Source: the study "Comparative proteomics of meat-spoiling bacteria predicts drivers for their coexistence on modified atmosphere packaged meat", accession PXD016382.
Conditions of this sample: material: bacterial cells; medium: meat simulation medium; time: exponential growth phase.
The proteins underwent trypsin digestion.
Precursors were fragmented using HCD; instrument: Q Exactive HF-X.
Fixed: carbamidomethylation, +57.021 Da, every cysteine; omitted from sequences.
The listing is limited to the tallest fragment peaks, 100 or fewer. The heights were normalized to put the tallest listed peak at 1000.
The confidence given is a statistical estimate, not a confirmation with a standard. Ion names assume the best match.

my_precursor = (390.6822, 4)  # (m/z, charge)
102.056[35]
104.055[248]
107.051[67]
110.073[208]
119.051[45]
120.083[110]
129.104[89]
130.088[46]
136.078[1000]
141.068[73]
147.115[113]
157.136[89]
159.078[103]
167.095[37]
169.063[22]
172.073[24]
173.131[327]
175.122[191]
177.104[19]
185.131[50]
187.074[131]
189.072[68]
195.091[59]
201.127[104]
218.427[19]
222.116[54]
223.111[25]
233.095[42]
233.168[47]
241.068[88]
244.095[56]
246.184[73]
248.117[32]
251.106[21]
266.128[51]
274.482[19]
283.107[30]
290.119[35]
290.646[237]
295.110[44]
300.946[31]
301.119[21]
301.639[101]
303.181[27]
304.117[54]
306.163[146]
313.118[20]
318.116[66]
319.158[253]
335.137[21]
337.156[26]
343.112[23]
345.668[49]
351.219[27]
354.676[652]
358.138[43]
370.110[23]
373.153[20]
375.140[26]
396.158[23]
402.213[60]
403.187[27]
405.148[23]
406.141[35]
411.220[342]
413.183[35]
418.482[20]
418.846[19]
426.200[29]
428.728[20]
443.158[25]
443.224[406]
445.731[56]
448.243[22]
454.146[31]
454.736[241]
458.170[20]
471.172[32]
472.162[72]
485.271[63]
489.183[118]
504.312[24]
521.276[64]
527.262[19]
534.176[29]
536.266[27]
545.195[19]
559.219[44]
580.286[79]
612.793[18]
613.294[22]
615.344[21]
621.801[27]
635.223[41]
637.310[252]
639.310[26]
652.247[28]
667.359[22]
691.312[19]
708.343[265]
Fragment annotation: 136.078 Imm-Y, 354.676 y6^2+, 443.224 y3, 411.220 y7^2+, 173.131 int(SL-28), 708.343 y6, 319.158 y5^2+, 637.310 y5, 104.055 Imm-M, 454.736 y8^2+, 290.646 y4^2+, 110.073 Imm-H, 175.122 y1, 306.163 y2, 187.074 int(GE), 489.183 b5, 201.127 int(SL), 159.078 int(GE-28), 157.136 int(LA-28), 580.286 y4, 189.072 b2, 318.116 b3, 195.091 int(GH), 445.731 y8-18^2+, 244.095 int(GEG), 222.116 y3^2+, 266.128 int(AGH), 185.131 int(LA), 358.138 int(GEGN), 233.095 int(YS-18), 635.223 b6-17, 167.095 int(GH-28), 290.119 a3, 102.056 Imm-E, 471.172 b5-18, 283.107 int(EGN-18), 426.200 y3-17, 652.247 b6, 536.266 y9^2+, 403.187 int(AGHH), 621.801 y11^2+, 375.140 b4, 223.111 int(YS-28), 172.073 int(GN), 613.294 y11-17^2+, 169.063 int(GE-18), 335.137 int(GNY), 251.106 int(YS), 301.119 int(EGN), 691.312 y6-17, 527.262 y9-18^2+, 274.482 y7^3+, 612.793 y11-18^2+
Candidates, best first:
* MGEGNYSLAGHHMR (secure, 99%)
Modifications: none; Molecular formula: C64H98N22O20S2; Monoisotopic mass: 1558.6769 Da; Error: +14.6 ppm; Matched intensity: 77%